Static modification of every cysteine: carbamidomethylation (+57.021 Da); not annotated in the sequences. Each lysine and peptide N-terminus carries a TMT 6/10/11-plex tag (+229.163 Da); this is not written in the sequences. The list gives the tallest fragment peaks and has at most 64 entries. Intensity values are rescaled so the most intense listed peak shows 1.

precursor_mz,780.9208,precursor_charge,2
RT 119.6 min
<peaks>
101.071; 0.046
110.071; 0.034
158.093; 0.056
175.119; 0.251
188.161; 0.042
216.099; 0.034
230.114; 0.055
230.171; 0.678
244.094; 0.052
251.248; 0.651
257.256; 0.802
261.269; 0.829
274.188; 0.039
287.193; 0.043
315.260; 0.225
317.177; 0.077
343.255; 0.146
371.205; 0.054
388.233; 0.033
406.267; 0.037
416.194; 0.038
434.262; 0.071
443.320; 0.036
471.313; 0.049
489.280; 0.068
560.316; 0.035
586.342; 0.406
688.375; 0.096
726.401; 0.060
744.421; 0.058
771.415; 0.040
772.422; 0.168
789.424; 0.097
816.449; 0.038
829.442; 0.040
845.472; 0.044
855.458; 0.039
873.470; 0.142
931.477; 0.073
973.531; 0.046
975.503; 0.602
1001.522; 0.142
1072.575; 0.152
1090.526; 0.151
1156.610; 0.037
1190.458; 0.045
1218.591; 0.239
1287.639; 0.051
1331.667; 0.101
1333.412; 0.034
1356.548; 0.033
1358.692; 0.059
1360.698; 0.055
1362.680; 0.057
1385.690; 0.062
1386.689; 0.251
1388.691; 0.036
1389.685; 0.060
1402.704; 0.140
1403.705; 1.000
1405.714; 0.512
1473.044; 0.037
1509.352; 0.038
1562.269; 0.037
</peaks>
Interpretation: LQDWTQATNVR, probability 99%
PTMs: only the fixed ones; Elemental formula: C65[13C]4H110N19[15N]O21; Calculated monoisotopic mass: 1559.8259 Da; Share of listed intensity explained: 43%; Bond coverage: 10 of 10; Neutral mass: 1559.827 Da; Order not fixed by the main ion series: none
Annotated peaks:
<peaks>
101.071; 0.046 (immonium Q)
110.071; 0.034 (none)
158.093; 0.056 (y1-NH3)
175.119; 0.251 (y1)
188.161; 0.042 (none)
216.099; 0.034 (none)
230.114; 0.055 (none)
230.171; 0.678 (cleaved tag)
244.094; 0.052 (none)
251.248; 0.651 (none)
257.256; 0.802 (none)
261.269; 0.829 (none)
274.188; 0.039 (y2)
287.193; 0.043 (none)
315.260; 0.225 (a1)
317.177; 0.077 (none)
343.255; 0.146 (b1)
371.205; 0.054 (y3-NH3)
388.233; 0.033 (y3)
406.267; 0.037 (none)
416.194; 0.038 (WTQ internal)
434.262; 0.071 (none)
443.320; 0.036 (a2)
471.313; 0.049 (b2)
489.280; 0.068 (y4)
560.316; 0.035 (y5)
586.342; 0.406 (b3)
688.375; 0.096 (y6)
726.401; 0.060 (none)
744.421; 0.058 (a4)
771.415; 0.040 (y7-H2O)
772.422; 0.168 (b4)
789.424; 0.097 (y7)
816.449; 0.038 (none)
829.442; 0.040 (none)
845.472; 0.044 (a5)
855.458; 0.039 (b5-H2O)
873.470; 0.142 (b5)
931.477; 0.073 (none)
973.531; 0.046 (a6)
975.503; 0.602 (y8)
1001.522; 0.142 (b6)
1072.575; 0.152 (b7)
1090.526; 0.151 (y9)
1156.610; 0.037 (none)
1190.458; 0.045 (none)
1218.591; 0.239 (y10)
1287.639; 0.051 (none)
1331.667; 0.101 (none)
1333.412; 0.034 (none)
1356.548; 0.033 (none)
1358.692; 0.059 (none)
1360.698; 0.055 (none)
1362.680; 0.057 (none)
1385.690; 0.062 (none)
1386.689; 0.251 (none)
1388.691; 0.036 (none)
1389.685; 0.060 (none)
1402.704; 0.140 (none)
1403.705; 1.000 (none)
1405.714; 0.512 (none)
1473.044; 0.037 (none)
1509.352; 0.038 (none)
1562.269; 0.037 (none)
</peaks>

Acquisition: The sample comes from Mytilus galloprovincialis. Recorded for this sample: run type: fraction series; material: gills; mixed conditions: control, solvent control (acetone) and TDCPP 10 µg/L at 7 and 28 days; extract: high pH reversed-phase peptide fraction; fraction: fraction 6. Enzyme used for proteolysis: trypsin. Acquisition instrument: LTQ Orbitrap Elite.